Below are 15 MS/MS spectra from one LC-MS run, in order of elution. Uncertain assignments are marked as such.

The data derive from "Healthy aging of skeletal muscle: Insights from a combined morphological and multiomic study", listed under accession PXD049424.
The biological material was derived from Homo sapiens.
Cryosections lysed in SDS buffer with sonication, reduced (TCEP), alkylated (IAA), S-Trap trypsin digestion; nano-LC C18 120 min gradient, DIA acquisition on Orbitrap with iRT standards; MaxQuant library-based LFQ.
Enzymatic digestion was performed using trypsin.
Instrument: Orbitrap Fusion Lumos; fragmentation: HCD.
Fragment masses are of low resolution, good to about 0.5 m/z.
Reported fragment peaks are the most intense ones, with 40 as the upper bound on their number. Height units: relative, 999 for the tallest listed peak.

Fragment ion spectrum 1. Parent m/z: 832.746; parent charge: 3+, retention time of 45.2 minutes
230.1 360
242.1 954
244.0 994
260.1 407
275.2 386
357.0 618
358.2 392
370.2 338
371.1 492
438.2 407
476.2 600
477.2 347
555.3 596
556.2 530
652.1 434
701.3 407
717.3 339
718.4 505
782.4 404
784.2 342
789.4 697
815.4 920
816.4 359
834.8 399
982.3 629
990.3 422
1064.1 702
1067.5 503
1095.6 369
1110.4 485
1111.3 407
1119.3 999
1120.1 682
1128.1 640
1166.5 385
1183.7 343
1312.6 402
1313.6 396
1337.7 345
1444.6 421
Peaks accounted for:
  275.2 y2 +KK
  438.2 y3 +Y
  1067.5 y8
  1166.5 y9 +V
  1444.6 y11 +MF
  990.3 y15(2+)
  1064.1 y16(2+) +F
  1128.1 y17(2+) +Q
  242.1 b2 +LQ
  370.2 b3 +Q
  784.2 b18(3+)
Proposed peptide: LQQFFNHHMFVLEQ(deam)EEYKK - 75%; or another sequence or form - 25%

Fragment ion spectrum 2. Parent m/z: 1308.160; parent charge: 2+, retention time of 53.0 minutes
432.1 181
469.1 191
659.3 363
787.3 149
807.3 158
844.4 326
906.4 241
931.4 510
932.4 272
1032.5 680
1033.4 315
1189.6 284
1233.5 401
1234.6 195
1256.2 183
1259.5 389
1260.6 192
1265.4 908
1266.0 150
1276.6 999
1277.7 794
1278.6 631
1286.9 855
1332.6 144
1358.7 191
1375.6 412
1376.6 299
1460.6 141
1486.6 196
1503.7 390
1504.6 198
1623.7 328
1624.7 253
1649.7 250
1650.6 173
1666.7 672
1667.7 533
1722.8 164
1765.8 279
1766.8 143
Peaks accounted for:
  432.1 y4
  659.3 y7 +GGL
  787.3 y9 +GA
  844.4 y10 +G
  931.4 y11 +S
  1032.5 y12 +T
  1503.7 y16
  1666.7 y17 +Y
  1765.8 y18 +V
  1486.6 y16-17
  1649.7 y17-17
  932.4 y11 13C
  1033.4 y12 13C
  1504.6 y16 13C
  1650.6 y17-17 13C
  1667.7 y17 13C
  1766.8 y18 13C
Proposed peptide: GSSSSVTSRVYQ(deam)VSRTSGGAGGLGSLR with an M+1 precursor - 85%; or GSSSSVTSRVYQVSRTSGGAGGLGSLR with an M+2 precursor - 5%
Either deamidation, or the instrument picked a heavier isotope.
Bonds covered: 9 of 26
Order not shown by the fragments: G1-R9, Q12-R15, G19-A20, G21-L23, G24-R27

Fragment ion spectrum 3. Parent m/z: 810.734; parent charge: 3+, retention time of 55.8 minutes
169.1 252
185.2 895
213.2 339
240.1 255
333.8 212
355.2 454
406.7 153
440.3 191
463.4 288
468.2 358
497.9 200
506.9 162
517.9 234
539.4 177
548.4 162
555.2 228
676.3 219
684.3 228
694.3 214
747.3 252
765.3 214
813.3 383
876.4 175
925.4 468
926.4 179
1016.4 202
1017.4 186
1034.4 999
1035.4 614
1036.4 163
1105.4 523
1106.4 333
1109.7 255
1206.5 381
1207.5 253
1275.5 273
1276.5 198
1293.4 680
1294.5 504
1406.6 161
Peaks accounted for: no ion series assigned
Proposed peptide: no reliable match

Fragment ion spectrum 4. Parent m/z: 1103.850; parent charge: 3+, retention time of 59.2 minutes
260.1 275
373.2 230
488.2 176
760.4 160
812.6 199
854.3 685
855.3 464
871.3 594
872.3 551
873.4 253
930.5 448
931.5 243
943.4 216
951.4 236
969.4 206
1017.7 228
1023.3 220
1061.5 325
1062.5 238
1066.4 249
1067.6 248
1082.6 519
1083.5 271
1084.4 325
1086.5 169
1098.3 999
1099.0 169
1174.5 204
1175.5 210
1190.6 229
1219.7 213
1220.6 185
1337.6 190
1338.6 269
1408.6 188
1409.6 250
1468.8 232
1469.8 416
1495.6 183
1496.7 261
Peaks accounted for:
  260.1 y2 +LK
  373.2 y3 +L
  488.2 y4 +D
  760.4 y7 +NSA
  930.5 y9 +GL
  1061.5 y10 +M
  1174.5 y11 +L
  1337.6 y12 +Y
  1408.6 y13 +A
  1495.6 y14 +S
  812.6 y15(2+) +K
  1219.7 y23(2+)
  969.4 b8
  1084.4 b9 +D
  1190.6 b21(2+)
  1017.7 b28(3+)
  854.3 b7-18
  1066.4 b9-18
  951.4 b17(2+) or b8-18
  855.3 b7-18 13C
  931.5 y9 13C
  1062.5 y10 13C
Proposed peptide: Q(deam)REEQAEPDGTEEADKSAYLMGLNSADLLK - 40%; or QREEQ(deam)AEPDGTEEADKSAYLMGLNSADLLK - 40%; or QREEQAEPDGTEEADKSAYLMGLNSADLLK with an M+1 precursor - 10%

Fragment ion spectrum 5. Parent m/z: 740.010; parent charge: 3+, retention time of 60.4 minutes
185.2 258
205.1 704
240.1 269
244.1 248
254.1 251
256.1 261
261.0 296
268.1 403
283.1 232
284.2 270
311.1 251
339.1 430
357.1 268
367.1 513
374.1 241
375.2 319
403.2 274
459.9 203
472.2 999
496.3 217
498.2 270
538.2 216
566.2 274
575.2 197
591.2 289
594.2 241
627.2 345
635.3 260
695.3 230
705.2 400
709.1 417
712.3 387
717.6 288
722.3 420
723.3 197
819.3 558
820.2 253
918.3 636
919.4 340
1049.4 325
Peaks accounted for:
  205.1 y2 +AD
  375.2 y4 +GI
  472.2 y5 +P
  635.3 y6 +Y
  244.1 b2 +KD
  357.1 b3 +L
  261.0 b4(2+) +Y
  591.2 b5 +A
  705.2 b6 +N
  819.3 b7 +N
  918.3 b8 +V
  459.9 b8(2+)
  1049.4 b9 +M
  339.1 b3-18
  820.2 b7 13C
  919.4 b8 13C
Proposed peptide: KDLYANNVMSGGTTMYPGIAD - 99%
Bonds covered: 12 of 20
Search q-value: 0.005
Order not shown by the fragments: K1-D2, S10-M15, G18-I19, A20-D21

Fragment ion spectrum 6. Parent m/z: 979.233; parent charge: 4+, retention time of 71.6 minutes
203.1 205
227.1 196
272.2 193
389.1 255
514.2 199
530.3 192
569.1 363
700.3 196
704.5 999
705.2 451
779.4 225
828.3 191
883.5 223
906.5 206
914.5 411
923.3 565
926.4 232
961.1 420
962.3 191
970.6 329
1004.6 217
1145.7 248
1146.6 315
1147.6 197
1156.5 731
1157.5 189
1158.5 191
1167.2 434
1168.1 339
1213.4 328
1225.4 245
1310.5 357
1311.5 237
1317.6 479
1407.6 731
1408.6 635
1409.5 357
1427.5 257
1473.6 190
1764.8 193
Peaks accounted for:
  530.3 y9(2+)
  1156.5 y10 +P
  1213.4 y11 +G
  1310.5 y12 +P
  1407.6 y13 +P
  704.5 y13(2+)
  1764.8 y16 +PIF
  1004.6 y19(2+) +AGD
  1167.2 y22(2+) +PEV
  1473.6 y28(2+)
  203.1 b2 +AM
  700.3 b8
  1427.5 b30(2+)
  1158.5 y22-17(2+) or y22-18(2+)
  1157.5 y10 13C
  1311.5 y12 13C
  1408.6 y13 13C
Proposed peptide: AMAINAAGIGPPSEPSDPEVAGDPIFPPGPPSC(cam)PEVKDK with an M+2 precursor - 90%
Bonds covered: 11 of 38
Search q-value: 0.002
Order not shown by the fragments: A1-M2, A3-G8, I9-P11, P12-D17, P18-V20, A21-D23, P24-F26, P31-K39

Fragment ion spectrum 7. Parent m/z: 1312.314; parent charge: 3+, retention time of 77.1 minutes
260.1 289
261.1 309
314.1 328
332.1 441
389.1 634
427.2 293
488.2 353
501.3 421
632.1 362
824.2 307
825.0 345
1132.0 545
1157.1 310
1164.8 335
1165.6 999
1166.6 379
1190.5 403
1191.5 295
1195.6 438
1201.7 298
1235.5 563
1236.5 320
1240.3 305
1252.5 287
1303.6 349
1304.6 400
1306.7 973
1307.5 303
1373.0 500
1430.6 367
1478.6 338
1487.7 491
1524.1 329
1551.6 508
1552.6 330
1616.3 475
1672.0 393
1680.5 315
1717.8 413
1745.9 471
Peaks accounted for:
  260.1 y2 +IK
  825.0 y14(2+)
  1132.0 y20(2+)
  1195.6 y21(2+) +Q
  1252.5 y22(2+) +L
  1373.0 y24(2+) +LQ
  1430.6 y25(2+) +D
  1487.7 y26(2+) +N
  1551.6 y27(2+) +K
  1201.7 y31(3+)
  1235.5 y32(3+) +T
  332.1 b3 +MVT
  1190.5 b10
  1303.6 b11 +L
  427.2 b4-18
Proposed peptide: MVTLMQEKNDLQLQVQAEADSLADAEERC(cam)DQ(deam)LIK with an M+1 precursor - 55%; or MVTLMQEKN(deam)DLQLQVQAEADSLADAEERC(cam)DQLIK with an M+1 precursor - 20%; or MVTLMQEKNDLQLQVQAEADSLADAEERC(cam)DQLIK with an M+2 precursor - 5%; or another sequence or form - 20%
Either deamidation, or the instrument picked a heavier isotope.

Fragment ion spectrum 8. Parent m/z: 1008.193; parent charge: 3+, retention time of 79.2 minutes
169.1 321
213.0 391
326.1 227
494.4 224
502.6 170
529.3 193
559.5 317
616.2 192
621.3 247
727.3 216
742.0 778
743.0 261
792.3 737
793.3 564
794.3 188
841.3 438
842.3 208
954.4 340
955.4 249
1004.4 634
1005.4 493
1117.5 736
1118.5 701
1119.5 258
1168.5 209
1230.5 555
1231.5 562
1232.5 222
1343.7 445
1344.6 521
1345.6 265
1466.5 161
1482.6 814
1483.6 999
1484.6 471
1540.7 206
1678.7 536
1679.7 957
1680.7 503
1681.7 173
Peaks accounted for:
  727.3 y8
  842.3 y9 +N(deam)
  1168.5 y12 +NVI
  1483.6 y15 +PAF
  742.0 y15(2+)
  1679.7 y17 +PV
  621.3 b6
  792.3 b8 +GN
  1004.4 b10 +PD
  502.6 b10(2+)
  1117.5 b11 +L
  559.5 b11(2+)
  1230.5 b12 +I
  616.2 b12(2+)
  1343.7 b13 +L
  1466.5 y15-17
  1005.4 b10 13C
  1484.6 y15 13C
  1680.7 y17 13C
Proposed peptide: HIADLAGNPDLILPVPAFNVIN(deam)GGSHAGNK - 70%; or HIADLAGNPDLILPVPAFN(deam)VINGGSHAGNK - 10%; or another sequence or form - 20%
Same sequence; the site is what is uncertain.

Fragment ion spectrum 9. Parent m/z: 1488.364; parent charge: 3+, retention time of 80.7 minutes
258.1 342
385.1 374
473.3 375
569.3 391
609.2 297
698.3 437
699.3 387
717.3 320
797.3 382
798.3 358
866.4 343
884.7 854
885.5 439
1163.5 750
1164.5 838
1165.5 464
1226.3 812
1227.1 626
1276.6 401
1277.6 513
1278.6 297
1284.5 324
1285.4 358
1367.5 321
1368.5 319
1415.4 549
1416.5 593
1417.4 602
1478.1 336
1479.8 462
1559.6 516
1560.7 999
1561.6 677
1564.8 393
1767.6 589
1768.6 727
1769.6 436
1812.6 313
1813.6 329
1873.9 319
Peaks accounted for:
  1367.5 y10
  1767.6 y14
  884.7 y14(2+)
  1478.1 y25(2+)
  473.3 b4
  717.3 b6 +ML
  1416.5 y36(3+) or b26-18(2+)
  1368.5 y10 13C
  1768.6 y14 13C
Proposed peptide: SQQEMLYQTQVTAFVQ(deam)EPKVGETAPGFVYSEYEKEYEK with an M+1 precursor - 20%; or SQQEMLYQTQVTAFVQEPKVGETAPGFVYSEYEKEYEK with an M+2 precursor - 10%; or SQQEMLYQ(deam)TQVTAFVQEPKVGETAPGFVYSEYEKEYEK with an M+1 precursor - 5%; or SQQEMLYQTQ(deam)VTAFVQEPKVGETAPGFVYSEYEKEYEK with an M+1 precursor - 5%; or another sequence or form - 60%
Either deamidation, or the instrument picked a heavier isotope.

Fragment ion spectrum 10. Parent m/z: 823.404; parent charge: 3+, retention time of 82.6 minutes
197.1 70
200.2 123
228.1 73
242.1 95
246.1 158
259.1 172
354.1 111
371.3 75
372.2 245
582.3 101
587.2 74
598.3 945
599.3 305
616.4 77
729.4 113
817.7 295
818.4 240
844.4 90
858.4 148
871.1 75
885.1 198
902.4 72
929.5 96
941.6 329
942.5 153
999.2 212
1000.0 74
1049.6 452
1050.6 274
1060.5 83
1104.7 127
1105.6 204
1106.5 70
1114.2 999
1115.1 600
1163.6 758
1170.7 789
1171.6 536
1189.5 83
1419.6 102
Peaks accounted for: no ion series assigned
Proposed peptide: none found

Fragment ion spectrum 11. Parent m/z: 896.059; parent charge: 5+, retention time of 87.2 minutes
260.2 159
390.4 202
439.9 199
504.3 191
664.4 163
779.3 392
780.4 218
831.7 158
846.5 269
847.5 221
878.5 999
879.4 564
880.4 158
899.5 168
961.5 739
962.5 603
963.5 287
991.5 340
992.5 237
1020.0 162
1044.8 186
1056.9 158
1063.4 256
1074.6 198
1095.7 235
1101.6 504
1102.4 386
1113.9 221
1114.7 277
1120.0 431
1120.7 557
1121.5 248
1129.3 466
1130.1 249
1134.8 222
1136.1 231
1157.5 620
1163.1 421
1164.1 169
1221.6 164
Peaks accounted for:
  260.2 y2 +IK
  504.3 y4 +ML
  846.5 y7 +NDI
  961.5 y8 +D
  1074.6 y9 +L
  664.4 b6
  779.3 b7 +D
  390.4 b7(2+)
  878.5 b8 +V
  439.9 b8(2+)
  991.5 b9 +L
  1120.7 b10 +E
  1134.8 b31(3+)
  780.4 b7 13C
  879.4 b8 13C
  992.5 b9 13C
  1121.5 b10 13C
Proposed peptide: LGEHNIDVLEGNEQFINAAKIITHPNFNGNTLDNDIMLIK with an M+1 precursor - 25%; or LGEHNIDVLEGNEQFINAAKIITHPNFN(deam)GNTLDNDIMLIK - 15%; or LGEHNIDVLEGNEQFIN(deam)AAKIITHPNFNGNTLDNDIMLIK - 15%; or LGEHNIDVLEGN(deam)EQFINAAKIITHPNFNGNTLDNDIMLIK - 10%; or another sequence or form - 35%

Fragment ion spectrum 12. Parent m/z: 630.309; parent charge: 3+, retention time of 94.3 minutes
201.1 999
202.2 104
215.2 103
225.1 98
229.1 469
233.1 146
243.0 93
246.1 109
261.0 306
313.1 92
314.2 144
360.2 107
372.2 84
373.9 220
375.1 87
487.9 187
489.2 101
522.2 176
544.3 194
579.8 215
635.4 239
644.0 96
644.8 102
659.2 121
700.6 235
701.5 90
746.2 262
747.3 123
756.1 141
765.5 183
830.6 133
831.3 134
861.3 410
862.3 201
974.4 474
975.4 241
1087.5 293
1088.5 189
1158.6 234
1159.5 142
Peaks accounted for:
  246.1 y2 +AR
  522.2 y4 +FE
  659.2 y5 +H
  746.2 y6 +S
  373.9 y6(2+)
  861.3 y7 +D
  974.4 y8 +I
  487.9 y8(2+)
  1087.5 y9 +L
  544.3 y9(2+)
  1158.6 y10 +A
  579.8 y10(2+)
  644.8 y11(2+) +Q(deam)
  765.5 y13(2+) +EL
  831.3 y14(2+) +M
  229.1 b2 +DL
  360.2 b3 +M
  489.2 b4 +E
  635.4 y11-18(2+)
  201.1 a2
  747.3 y6 13C
  862.3 y7 13C
  975.4 y8 13C
  1088.5 y9 13C
  1159.5 y10 13C
Proposed peptide: DLMELQ(deam)ALIDSHFEAR - 90%
Bonds covered: 12 of 15
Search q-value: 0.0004
Order not shown by the fragments: D1-L2, F13-E14, A15-R16

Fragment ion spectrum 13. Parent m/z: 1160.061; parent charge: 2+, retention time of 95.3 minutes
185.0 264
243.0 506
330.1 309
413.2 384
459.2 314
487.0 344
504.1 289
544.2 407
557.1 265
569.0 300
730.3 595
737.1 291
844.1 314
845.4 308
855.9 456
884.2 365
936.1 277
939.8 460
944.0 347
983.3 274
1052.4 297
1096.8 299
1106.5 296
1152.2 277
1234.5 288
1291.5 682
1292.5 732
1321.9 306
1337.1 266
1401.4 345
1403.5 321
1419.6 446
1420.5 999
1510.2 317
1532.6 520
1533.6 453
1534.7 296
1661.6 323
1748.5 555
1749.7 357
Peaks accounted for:
  504.1 y4
  730.3 y6 +II
  845.4 y7 +D
  1234.5 y10 +EME
  1291.5 y11 +G
  1419.6 y12 +Q
  1532.6 y13 +I
  243.0 b2 +LE
  459.2 b4 +TD
  544.2 a5
  1533.6 y13 13C
Proposed peptide: LETDISQIQGEMEDIIQ(deam)EAR - 85%; or another sequence or form - 15%
Bonds covered: 9 of 19
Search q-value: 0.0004
Order not shown by the fragments: L1-E2, T3-D4, I5-Q7, E11-E13, Q17-R20

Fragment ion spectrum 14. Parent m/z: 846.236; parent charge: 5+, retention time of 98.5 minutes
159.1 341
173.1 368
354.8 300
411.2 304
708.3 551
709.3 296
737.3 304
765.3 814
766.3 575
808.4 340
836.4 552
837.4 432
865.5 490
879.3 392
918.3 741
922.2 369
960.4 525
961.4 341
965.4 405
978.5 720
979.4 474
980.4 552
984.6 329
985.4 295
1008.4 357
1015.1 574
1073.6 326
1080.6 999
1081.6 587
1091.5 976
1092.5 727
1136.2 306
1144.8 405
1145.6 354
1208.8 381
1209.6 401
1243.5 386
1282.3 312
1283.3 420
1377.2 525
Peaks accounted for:
  411.2 y3 +VHR
  708.3 y6 +PSI
  354.8 y6(2+)
  765.3 y7 +G
  836.4 y8 +A
  965.4 y9 +E
  1243.5 y11 +YD
  865.5 y15(2+)
  1015.1 y17(2+) +WI
  1144.8 y19(2+) +QM
  1208.8 y20(2+) +Q
  1282.3 y21(2+) +F
  984.6 y25(3+)
  1008.4 y26(3+) +A
  1283.3 y34(3+)
  978.5 b9
  1091.5 b10 +I
  960.4 b9-18
  1073.6 b10-18
  1080.6 y18(2+) or y10
  159.1 immonium W
  709.3 y6 13C
  961.4 b9-18 13C
  979.4 b9 13C
  1092.5 b10 13C
Proposed peptide: KYSVWIGGSILASLSTFQQMWITKQEYDEAGPSIVHR with an M+1 precursor - 90%
Bonds covered: 16 of 36
Order not shown by the fragments: K1-S3, V4-S9, S13-T16, Q19-M20, W21-I22, T23-E26, Y27-D28, P32-I34, V35-R37

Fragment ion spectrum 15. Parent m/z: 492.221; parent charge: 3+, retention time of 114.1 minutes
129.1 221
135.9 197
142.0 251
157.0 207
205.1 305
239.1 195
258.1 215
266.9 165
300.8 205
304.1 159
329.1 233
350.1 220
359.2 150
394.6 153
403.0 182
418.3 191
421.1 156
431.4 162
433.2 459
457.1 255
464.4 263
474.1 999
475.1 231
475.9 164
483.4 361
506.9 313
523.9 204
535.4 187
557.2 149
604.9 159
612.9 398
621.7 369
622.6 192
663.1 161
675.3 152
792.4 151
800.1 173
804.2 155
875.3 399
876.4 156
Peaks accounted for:
  433.2 y4
  675.3 y6 +LE
  804.2 y7 +E
  403.0 y7(2+)
  875.3 y8 +A
  506.9 y9(2+) +H
  621.7 y11(2+) +ET
  300.8 b5(2+)
  457.1 b8(2+) +AEL
  129.1 y1-18
  258.1 y2-17
  612.9 y11-18(2+)
  205.1 a2
  557.2 b10(2+) or y10(2+)
  876.4 y8 13C
Proposed peptide: CEETHAELEASQK - 99%
Bonds covered: 7 of 12
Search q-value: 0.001
Order not shown by the fragments: C1-E2, E3-T4, A10-K13